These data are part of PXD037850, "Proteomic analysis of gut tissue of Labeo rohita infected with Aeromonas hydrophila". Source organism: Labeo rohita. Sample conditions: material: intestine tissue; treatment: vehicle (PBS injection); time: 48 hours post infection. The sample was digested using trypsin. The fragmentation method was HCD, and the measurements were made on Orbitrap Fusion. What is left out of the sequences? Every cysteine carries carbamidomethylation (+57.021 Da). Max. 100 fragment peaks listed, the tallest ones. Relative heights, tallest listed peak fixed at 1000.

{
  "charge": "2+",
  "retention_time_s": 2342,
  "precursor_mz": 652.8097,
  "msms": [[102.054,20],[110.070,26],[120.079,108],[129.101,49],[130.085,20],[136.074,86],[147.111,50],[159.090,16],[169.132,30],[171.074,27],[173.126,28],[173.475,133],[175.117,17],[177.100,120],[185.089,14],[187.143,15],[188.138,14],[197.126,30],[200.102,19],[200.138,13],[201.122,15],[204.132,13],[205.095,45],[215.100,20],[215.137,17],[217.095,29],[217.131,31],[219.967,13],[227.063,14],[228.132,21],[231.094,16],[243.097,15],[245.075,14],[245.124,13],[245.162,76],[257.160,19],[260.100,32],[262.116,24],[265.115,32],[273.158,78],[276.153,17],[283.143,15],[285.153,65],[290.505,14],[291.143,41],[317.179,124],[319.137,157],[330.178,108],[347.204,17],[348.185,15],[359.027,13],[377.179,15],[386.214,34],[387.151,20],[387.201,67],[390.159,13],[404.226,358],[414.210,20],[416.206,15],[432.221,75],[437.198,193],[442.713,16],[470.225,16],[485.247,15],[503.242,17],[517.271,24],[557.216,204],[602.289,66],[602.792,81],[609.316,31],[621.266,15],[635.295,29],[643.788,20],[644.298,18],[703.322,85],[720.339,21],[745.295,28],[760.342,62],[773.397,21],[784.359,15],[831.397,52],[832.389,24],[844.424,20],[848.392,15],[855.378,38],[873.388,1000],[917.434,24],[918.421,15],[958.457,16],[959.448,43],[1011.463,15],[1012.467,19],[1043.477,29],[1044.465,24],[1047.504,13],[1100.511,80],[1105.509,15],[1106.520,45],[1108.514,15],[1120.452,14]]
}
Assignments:
147.11  y1
204.13  y2
317.18  y3
503.24  y5
703.32  y7
760.34  y8
873.39  y9
437.20  y9++
1100.51  y12
205.10  b2
262.12  b3
319.14  b4
432.22  b5
602.29  b7
129.10  y1-H2O
130.09  y1-NH3
855.38  y9-H2O
414.21  b5-H2O
784.36  b9-H2O
177.10  a2
291.14  a4
404.23  a5
171.07  internal-P(ox)G
215.10  internal-EP(ox)-CO
228.13  internal-GGL
243.10  internal-EP(ox)
387.15  internal-P(ox)SGE
557.22  internal-P(ox)GP(ox)SGE
102.05  imm(E)
120.08  imm(F)
Proposed sequence: GFGGLP(ox)GP(ox)SGEP(ox)GK
Confidence: likely, 75%
Not ruled out: none
Measured neutral mass: 1303.605 Da